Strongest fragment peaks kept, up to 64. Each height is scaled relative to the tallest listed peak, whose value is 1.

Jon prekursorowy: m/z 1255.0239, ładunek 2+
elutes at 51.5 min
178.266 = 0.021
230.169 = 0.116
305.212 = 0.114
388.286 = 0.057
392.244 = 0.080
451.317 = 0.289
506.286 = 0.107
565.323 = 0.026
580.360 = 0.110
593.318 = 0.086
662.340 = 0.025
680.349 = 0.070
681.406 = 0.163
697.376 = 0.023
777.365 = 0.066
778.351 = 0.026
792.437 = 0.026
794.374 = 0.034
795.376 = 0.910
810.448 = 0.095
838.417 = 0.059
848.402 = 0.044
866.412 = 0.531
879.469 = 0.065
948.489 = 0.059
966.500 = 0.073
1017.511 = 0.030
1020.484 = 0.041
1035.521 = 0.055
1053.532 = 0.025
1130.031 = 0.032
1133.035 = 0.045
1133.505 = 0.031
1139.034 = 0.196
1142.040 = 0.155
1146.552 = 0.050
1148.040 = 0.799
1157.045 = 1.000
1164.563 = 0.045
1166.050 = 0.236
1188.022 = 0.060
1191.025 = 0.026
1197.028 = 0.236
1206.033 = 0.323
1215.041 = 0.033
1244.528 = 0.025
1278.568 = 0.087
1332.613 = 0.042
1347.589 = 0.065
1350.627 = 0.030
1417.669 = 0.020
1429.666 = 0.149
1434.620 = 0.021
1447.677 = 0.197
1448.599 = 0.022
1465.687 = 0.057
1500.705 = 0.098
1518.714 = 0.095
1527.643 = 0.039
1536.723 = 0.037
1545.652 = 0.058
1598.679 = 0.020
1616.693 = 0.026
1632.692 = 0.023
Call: [TMTpro]-SNSSDAPGEES[Phospho]SS[Phospho]ETEK[TMTpro] (confidence 95%)
Molecular formula: C82[13C]14H157N21[15N]4O48P2
Calculated monoisotopic mass: 2508.0439 Da
Precursor error: -4.2 ppm
Precursor neutral mass: 2508.033 Da
Ions assigned:
178.266 = 0.021 [unknown]
230.169 = 0.116 [unknown]
305.212 = 0.114 [whole tag]
388.286 = 0.057 [unknown]
392.244 = 0.080 [b1]
451.317 = 0.289 [y1]
506.286 = 0.107 [b2]
565.323 = 0.026 [a3]
580.360 = 0.110 [y2]
593.318 = 0.086 [b3]
662.340 = 0.025 [b4-H2O]
680.349 = 0.070 [b4]
681.406 = 0.163 [y3]
697.376 = 0.023 [unknown]
777.365 = 0.066 [b5-H2O]
778.351 = 0.026 [b5-NH3]
792.437 = 0.026 [y4-H2O]
794.374 = 0.034 [unknown]
795.376 = 0.910 [b5]
810.448 = 0.095 [y4]
838.417 = 0.059 [a6]
848.402 = 0.044 [b6-H2O]
866.412 = 0.531 [b6]
879.469 = 0.065 [y5-H3PO4]
948.489 = 0.059 [unknown]
966.500 = 0.073 [y6-H3PO4]
1017.511 = 0.030 [unknown]
1020.484 = 0.041 [b8]
1035.521 = 0.055 [unknown]
1053.532 = 0.025 [unknown]
1130.031 = 0.032 [unknown]
1133.035 = 0.045 [unknown]
1133.505 = 0.031 [y7-H3PO4]
1139.034 = 0.196 [unknown]
1142.040 = 0.155 [unknown]
1146.552 = 0.050 [unknown]
1148.040 = 0.799 [unknown]
1157.045 = 1.000 [unknown]
1164.563 = 0.045 [unknown]
1166.050 = 0.236 [unknown]
1188.022 = 0.060 [unknown]
1191.025 = 0.026 [unknown]
1197.028 = 0.236 [unknown]
1206.033 = 0.323 [prec-H3PO4 2+]
1215.041 = 0.033 [unknown]
1244.528 = 0.025 [unknown]
1278.568 = 0.087 [b10]
1332.613 = 0.042 [unknown]
1347.589 = 0.065 [b11-H3PO4]
1350.627 = 0.030 [unknown]
1417.669 = 0.020 [unknown]
1429.666 = 0.149 [unknown]
1434.620 = 0.021 [b12-H3PO4]
1447.677 = 0.197 [unknown]
1448.599 = 0.022 [y10-H3PO4]
1465.687 = 0.057 [unknown]
1500.705 = 0.098 [unknown]
1518.714 = 0.095 [unknown]
1527.643 = 0.039 [unknown]
1536.723 = 0.037 [unknown]
1545.652 = 0.058 [y11-H3PO4]
1598.679 = 0.020 [unknown]
1616.693 = 0.026 [y12-H3PO4]
1632.692 = 0.023 [unknown]

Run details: Phosphoproteomics runs (pSer/pThr/pTyr) of TMT-labelled multiplexed samples, acquired in several TMT batches, each fractionated before LC-MS. TMT-labelled peptides enriched for phosphopeptides (pS/pT/pY), fractionated, analysed by LC-MS with a 180 min gradient. Conditions of this sample: fraction: 1. Proteins were cut into peptides with trypsin. These are HCD spectra.